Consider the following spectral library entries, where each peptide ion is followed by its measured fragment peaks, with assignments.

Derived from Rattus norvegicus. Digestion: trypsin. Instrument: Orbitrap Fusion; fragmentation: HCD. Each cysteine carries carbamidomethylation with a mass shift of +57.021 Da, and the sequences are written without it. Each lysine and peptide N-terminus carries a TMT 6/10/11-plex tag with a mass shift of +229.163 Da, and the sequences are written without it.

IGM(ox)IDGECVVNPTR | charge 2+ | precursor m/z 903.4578
* 133.043/5 = immonium C(cam)
* 158.092/7 = y1-NH3
* 171.113/4
* 173.149/5
* 175.119/23 = y1
* 175.156/2
* 176.159/5
* 181.600/3
* 186.153/5
* 187.071/3
* 188.159/7
* 188.166/2
* 195.076/3
* 199.107/4
* 212.103/3
* 216.134/3
* 229.166/2
* 230.170/100 = tag ion
* 230.177/5
* 232.111/6
* 241.129/2
* 248.180/6
* 256.093/2
* 259.140/8 = y2-NH3
* 260.106/5
* 279.097/2
* 302.098/3 = internal-DGE
* 313.187/4 = internal-VVN
* 315.259/40 = a1
* 338.182/2
* 343.254/22 = b1
* 347.102/8 = internal-GEC
* 355.161/4
* 356.193/21 = y3-NH3
* 369.177/4
* 371.205/2
* 372.281/2 = a2
* 373.220/17 = y3
* 376.274/2
* 400.276/17 = b2
* 427.230/3
* 436.183/2
* 446.170/3 = internal-GECV
* 453.209/3
* 455.318/6
* 457.298/4
* 462.128/4 = internal-DGEC
* 470.235/15 = y4-NH3
* 483.313/14 = b3-CH4SO
* 487.262/7 = y4
* 542.387/18
* 545.238/2
* 547.312/5 = b3
* 555.240/2
* 561.197/2
* 568.402/5
* 586.331/5 = y5
* 596.397/5 = b4-CH4SO
* 639.442/2
* 685.399/6 = y6
* 711.424/24 = b5-CH4SO
* 715.273/2
* 739.411/2
* 754.421/2
* 768.445/5 = b6-CH4SO
* 775.423/3 = b5
* 814.389/2
* 843.427/9
* 845.429/11 = y7
* 853.452/2
* 869.493/4
* 871.458/21 = p-CH4SO(2+)
* 897.487/14 = b7-CH4SO
* 940.483/2
* 956.460/6 = y8-H2O
* 961.484/3 = b7
* 966.510/7
* 971.470/3
* 974.475/2 = y8
* 1000.448/2
* 1014.469/2 = y9-NH3
* 1029.523/6
* 1031.493/51 = y9
* 1057.519/14 = b8-CH4SO
* 1065.579/2
* 1085.507/2
* 1100.520/3
* 1128.592/4
* 1129.492/3 = y10-NH3
* 1146.519/9 = y10
* 1156.587/6 = b9-CH4SO
* 1242.575/2 = y11-NH3
* 1259.606/5 = y11
* 1342.642/3 = y12-CH4SO
* 1369.697/2 = b11-CH4SO
* 1399.662/13 = y13-CH4SO
* 1512.746/3 = b12-H2O
* 1566.757/2
* 1583.783/4
* 1586.793/5
Probability: 99%

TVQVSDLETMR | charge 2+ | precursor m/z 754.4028
* 120.081/5
* 136.075/4
* 157.097/9
* 158.092/18 = y1-NH3
* 173.149/9
* 174.069/7
* 175.119/62 = y1
* 175.156/4
* 176.159/12
* 183.113/7
* 186.153/9
* 188.159/9
* 200.139/5 = internal-VQ-CO
* 201.123/8
* 205.100/11 = internal-TM-CO
* 211.108/4
* 213.087/8
* 226.119/5
* 228.134/11 = internal-VQ
* 229.167/4
* 230.170/96 = tag ion
* 230.176/6
* 233.095/5 = internal-TM
* 243.134/8 = internal-LE
* 248.181/10
* 259.197/4
* 279.676/4
* 284.124/4 = internal-VSD-H2O
* 287.191/14
* 289.133/22 = y2-NH3
* 301.244/6
* 302.134/5 = internal-VSD
* 303.223/30 = a1
* 306.159/14 = y2
* 313.207/6
* 316.150/5 = internal-SDL
* 326.171/4 = internal-LET-H2O
* 329.182/5
* 329.211/7
* 331.218/56 = b1
* 344.182/5 = internal-LET
* 358.160/4 = internal-DLE
* 358.230/6
* 358.265/5
* 363.181/4
* 376.276/11
* 386.260/5
* 390.181/15 = y3-NH3
* 402.292/20 = a2
* 407.207/39 = y3
* 412.183/6
* 412.276/6 = b2-H2O
* 413.167/7
* 430.193/5 = internal-QVSD
* 430.287/42 = b2
* 445.192/4 = internal-SDLE
* 447.314/8
* 473.328/6
* 508.297/8
* 526.252/4
* 530.350/8 = a3
* 536.248/7 = y4
* 546.241/4
* 558.345/76 = b3
* 605.308/7
* 629.419/8 = a4
* 631.321/4 = y5-H2O
* 632.306/4 = y5-NH3
* 649.333/97 = y5
* 657.413/27 = b4
* 732.391/10
* 744.446/10 = b5
* 745.397/9 = p-H2O(2+)
* 747.334/5 = y6-NH3
* 764.361/7 = y6
* 841.462/9 = b6-H2O
* 842.445/5 = b6-NH3
* 851.392/14 = y7
* 858.457/3
* 859.472/100 = b6
* 950.460/18 = y8
* 972.557/13 = b7
* 1060.508/5 = y9-H2O
* 1061.494/4 = y9-NH3
* 1078.518/14 = y9
* 1101.599/15 = b8
* 1177.586/27 = y10
* 1184.634/4 = b9-H2O
* 1202.650/4 = b9
* 1260.628/4
* 1278.635/14
* 1305.648/5
* 1307.649/4
* 1317.644/3
* 1332.652/7
* 1334.669/4
* 1335.659/6
* 1349.672/30
* 1352.681/24
* 1353.679/24
Probability: 99%

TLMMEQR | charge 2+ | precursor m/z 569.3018
* 120.081/4
* 142.086/8
* 154.061/6
* 157.108/4 = y1-H2O
* 158.092/19 = y1-NH3
* 173.149/9
* 175.119/55 = y1
* 175.156/3
* 176.160/9
* 186.153/9
* 187.144/3
* 188.160/11
* 195.076/3
* 212.103/4
* 215.139/3
* 217.137/5 = internal-LM-CO
* 225.134/4
* 226.119/8
* 227.103/6
* 230.170/91 = tag ion
* 233.096/3 = internal-ME-CO
* 235.093/4 = internal-MM-CO
* 240.098/8 = internal-EQ-H2O
* 241.130/3
* 242.150/3
* 245.132/5 = internal-LM
* 248.181/27
* 251.114/4
* 252.098/5
* 258.108/5 = internal-EQ
* 261.090/6 = internal-ME
* 263.088/3 = internal-MM
* 268.141/12
* 269.124/12
* 272.135/4
* 285.167/6 = y2-H2O
* 286.151/22 = y2-NH3
* 287.192/8
* 303.178/69 = y2
* 303.223/13 = a1
* 309.156/3
* 313.207/4
* 331.218/38 = b1
* 349.244/5
* 367.230/6
* 376.277/12
* 377.239/8
* 380.157/12
* 389.150/4 = internal-MEQ
* 390.210/3
* 392.132/3 = internal-MME
* 397.183/5
* 398.167/5
* 400.277/4
* 416.271/4
* 416.308/11 = a2
* 423.813/4
* 426.292/5 = b2-H2O
* 432.220/4 = y3
* 444.302/63 = b2
* 475.790/3
* 476.293/3
* 490.323/8
* 518.334/3
* 518.837/4
* 521.294/3
* 533.837/5
* 546.235/4 = y4-NH3
* 547.290/3
* 547.348/15 = a3
* 560.362/3
* 561.365/3
* 563.261/7 = y4
* 575.288/4
* 575.343/100 = b3
* 576.292/5
* 597.274/5
* 618.383/5
* 619.386/6
* 677.276/3 = y5-NH3
* 678.389/11 = a4
* 694.301/10 = y5
* 706.384/43 = b4
* 747.424/4
* 748.428/5
* 761.397/3
* 773.965/3
* 774.465/5
* 807.384/14 = y6
* 807.432/12 = a5
* 835.426/24 = b5
* 852.454/4
* 859.436/5
* 908.434/14
* 962.452/8
* 965.458/6
* 979.474/29
* 980.472/35
* 982.483/23
* 983.478/26
Probability: 99%

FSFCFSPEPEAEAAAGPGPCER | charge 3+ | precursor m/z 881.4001
* 120.081/34 = immonium F
* 133.043/8 = immonium C(cam)
* 136.076/9
* 155.081/12 = internal-GP
* 158.092/8 = y1-NH3
* 167.082/4 = internal-SP-H2O
* 173.092/6 = internal-EA-CO
* 175.119/35 = y1
* 181.598/6
* 182.129/4
* 183.076/5 = internal-EA-H2O
* 183.113/4
* 185.092/4 = internal-SP
* 199.108/60 = internal-PE-CO
* 200.139/8
* 201.087/16 = internal-EA
* 209.092/4 = internal-PE-H2O
* 226.119/5 = internal-AGP
* 227.103/100 = internal-PE
* 228.134/4
* 230.096/6 = internal-PC-CO
* 230.170/32 = tag ion
* 252.134/4 = internal-PGP
* 254.113/4
* 255.145/4
* 258.091/12 = internal-PC
* 272.124/10 = y4-H2O(2+)
* 296.124/5 = internal-SPE-H2O
* 298.140/54 = internal-PEA
* 304.162/8 = y2
* 312.119/4
* 314.135/4 = internal-SPE
* 315.112/5 = internal-GPC
* 324.155/6 = internal-PEP
* 338.135/7
* 344.157/4
* 349.244/11 = a1
* 358.164/10 = y6(2+)
* 361.184/9
* 376.276/3
* 377.240/28 = b1
* 381.177/5
* 387.134/9 = internal-PCE
* 395.139/4 = internal-SFC
* 399.188/10
* 404.160/4
* 409.172/6
* 412.165/6 = internal-PGPC
* 427.183/26 = internal-EPEA
* 436.276/8 = a2
* 444.155/4 = internal-GPCE
* 446.260/5 = b2-H2O
* 447.166/6 = y3-NH3
* 453.198/10 = internal-PEPE
* 464.271/42 = b2
* 470.225/5
* 498.220/8 = internal-PEAEA
* 501.213/7
* 503.238/5
* 524.235/6 = internal-PEPEA
* 528.763/5
* 541.208/5 = internal-PGPCE
* 544.219/16 = y4-NH3
* 558.235/5
* 561.245/16 = y4
* 583.345/23 = a3
* 593.329/7 = b3-H2O
* 601.240/11 = y5-NH3
* 611.340/47 = b3
* 618.267/16 = y5
* 628.367/7
* 655.287/8
* 680.362/24
* 698.293/16 = y6-NH3
* 715.320/52 = y6
* 737.304/4
* 743.376/38 = a4
* 755.315/21 = y7-NH3
* 771.370/80 = b4
* 772.341/66 = y7
* 826.352/4 = y8-NH3
* 827.430/7
* 843.378/44 = y8
* 863.409/13
* 864.393/11
* 890.444/34 = a5
* 914.415/36 = y9
* 918.439/47 = b5
* 961.480/4
* 975.459/4
* 977.476/25 = a6
* 985.452/33 = y10
* 987.460/31 = b6-H2O
* 1005.470/71 = b6
* 1114.494/15 = y11
* 1185.532/17 = y12
* 1203.570/20 = a8
* 1231.565/45 = b8
* 1314.573/6 = y13
* 1411.626/16 = y14
Probability: 99%

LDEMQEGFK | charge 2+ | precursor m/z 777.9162
* 120.081/8 = immonium F
* 136.075/8
* 172.071/3
* 173.128/3
* 173.149/6
* 175.119/8
* 175.156/3
* 176.159/5
* 183.149/5
* 186.153/4
* 188.159/7
* 188.165/3
* 195.076/4
* 197.128/3
* 201.123/4
* 230.170/100 = tag ion
* 230.176/6
* 245.076/3
* 247.196/4
* 248.180/9
* 273.212/7
* 275.191/8
* 283.103/3
* 290.145/3
* 301.207/3
* 301.244/9
* 303.222/3
* 315.259/7 = a1
* 329.238/3
* 331.217/3
* 343.254/6 = b1
* 345.197/5
* 349.244/5
* 354.716/4
* 365.239/3
* 369.176/3
* 372.280/2
* 376.276/38 = y1
* 377.239/6
* 386.261/3
* 401.174/3
* 403.686/3
* 414.290/3
* 420.281/3
* 430.693/3
* 458.281/18 = b2
* 468.206/3
* 473.328/17
* 474.239/5
* 477.212/3
* 487.307/15
* 489.359/3
* 491.302/5
* 492.265/16
* 523.344/3 = y2
* 545.314/5
* 559.329/7 = a3
* 571.365/5
* 580.365/10 = y3
* 587.323/23 = b3
* 593.313/4
* 598.340/6
* 604.388/4
* 612.321/2
* 614.371/2
* 621.307/10
* 661.326/2
* 686.438/8
* 690.371/2 = a4
* 700.407/3
* 703.454/3
* 705.431/2
* 709.408/4 = y4
* 715.415/2
* 718.362/6 = b4
* 735.391/4
* 753.342/5
* 761.411/2
* 781.338/9
* 800.412/3
* 818.425/3 = a5
* 837.466/5 = y5
* 843.437/2
* 846.419/7 = b5
* 848.383/4
* 852.411/7
* 880.405/5
* 947.469/2 = a6
* 953.420/2
* 968.508/3 = y6
* 975.464/6 = b6
* 995.458/3
* 1068.578/4
* 1082.562/3
* 1097.547/4 = y7
* 1108.511/4
* 1212.574/4 = y8
* 1345.564/3
* 1396.695/4
* 1399.704/2
Probability: 99%